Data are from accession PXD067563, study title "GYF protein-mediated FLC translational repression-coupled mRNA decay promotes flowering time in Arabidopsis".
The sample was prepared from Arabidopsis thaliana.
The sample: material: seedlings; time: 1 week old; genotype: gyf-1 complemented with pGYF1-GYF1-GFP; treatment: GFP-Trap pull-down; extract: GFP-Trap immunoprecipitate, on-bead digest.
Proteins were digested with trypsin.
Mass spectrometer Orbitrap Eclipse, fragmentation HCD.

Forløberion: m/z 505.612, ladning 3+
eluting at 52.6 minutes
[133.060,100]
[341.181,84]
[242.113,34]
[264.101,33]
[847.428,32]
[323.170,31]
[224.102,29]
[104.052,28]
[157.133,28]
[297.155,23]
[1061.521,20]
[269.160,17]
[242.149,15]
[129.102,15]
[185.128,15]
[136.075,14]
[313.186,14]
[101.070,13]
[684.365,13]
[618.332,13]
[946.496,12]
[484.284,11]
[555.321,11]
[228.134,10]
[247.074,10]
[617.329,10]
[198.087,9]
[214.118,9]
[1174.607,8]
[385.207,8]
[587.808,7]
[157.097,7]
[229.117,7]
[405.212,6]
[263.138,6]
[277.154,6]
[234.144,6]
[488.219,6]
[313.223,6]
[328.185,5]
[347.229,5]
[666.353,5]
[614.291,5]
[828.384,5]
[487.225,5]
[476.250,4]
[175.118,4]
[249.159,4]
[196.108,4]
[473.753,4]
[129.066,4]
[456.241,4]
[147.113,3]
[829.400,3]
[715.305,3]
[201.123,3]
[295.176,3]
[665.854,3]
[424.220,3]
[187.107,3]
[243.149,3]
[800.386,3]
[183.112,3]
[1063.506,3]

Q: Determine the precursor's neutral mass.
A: That works out to 1513.814 Da: (m/z − 1.00728) × 3.

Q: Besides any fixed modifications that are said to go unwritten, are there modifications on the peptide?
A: Modifications to report: none.

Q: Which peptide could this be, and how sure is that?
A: LAGVLDVYEAHLSK (firm, 99%)

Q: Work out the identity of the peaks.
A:
m/z 129.10: y1-H2O
m/z 136.08: Imm-Y
m/z 147.11: y1
m/z 157.13: a2
m/z 185.13: b2
m/z 228.13: internal-AGV
m/z 234.14: y2
m/z 242.15: b3
m/z 269.16: y5-H2O++
m/z 328.19: internal-VLD
m/z 347.23: y3
m/z 385.21: internal-GVLD
m/z 424.22: y7++
m/z 473.75: y8++
m/z 484.28: y4
m/z 555.32: y5
m/z 587.81: y10++
m/z 665.85: y12++
m/z 666.35: y6-H2O
m/z 684.37: y6
m/z 847.43: y7
m/z 946.50: y8
m/z 1061.52: y9
m/z 1174.61: y10